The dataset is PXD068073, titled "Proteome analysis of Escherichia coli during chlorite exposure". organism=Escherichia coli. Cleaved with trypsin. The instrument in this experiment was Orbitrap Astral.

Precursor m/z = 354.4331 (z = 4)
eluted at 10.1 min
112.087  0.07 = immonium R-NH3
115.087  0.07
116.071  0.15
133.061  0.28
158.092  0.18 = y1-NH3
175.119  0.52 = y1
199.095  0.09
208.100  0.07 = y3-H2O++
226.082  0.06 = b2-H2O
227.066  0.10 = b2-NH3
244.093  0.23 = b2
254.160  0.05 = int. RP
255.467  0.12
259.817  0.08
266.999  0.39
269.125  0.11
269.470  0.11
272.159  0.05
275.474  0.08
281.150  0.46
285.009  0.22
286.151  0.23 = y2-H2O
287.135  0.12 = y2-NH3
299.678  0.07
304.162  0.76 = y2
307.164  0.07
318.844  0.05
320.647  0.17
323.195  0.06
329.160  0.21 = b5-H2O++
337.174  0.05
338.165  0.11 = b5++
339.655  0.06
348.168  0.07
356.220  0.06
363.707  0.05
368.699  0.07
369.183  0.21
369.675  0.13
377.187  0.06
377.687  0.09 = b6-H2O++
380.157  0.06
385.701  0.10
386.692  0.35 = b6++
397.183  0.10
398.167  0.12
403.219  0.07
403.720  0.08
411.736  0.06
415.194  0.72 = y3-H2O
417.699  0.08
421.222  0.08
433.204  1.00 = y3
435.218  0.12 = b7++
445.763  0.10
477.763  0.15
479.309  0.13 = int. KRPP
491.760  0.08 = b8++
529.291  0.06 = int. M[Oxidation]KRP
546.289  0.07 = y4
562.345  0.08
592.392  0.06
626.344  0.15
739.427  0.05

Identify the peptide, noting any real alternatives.
DQM[Oxidation]KRPPLEER (0.99)

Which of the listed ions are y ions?
y1, y2, y3 and y4.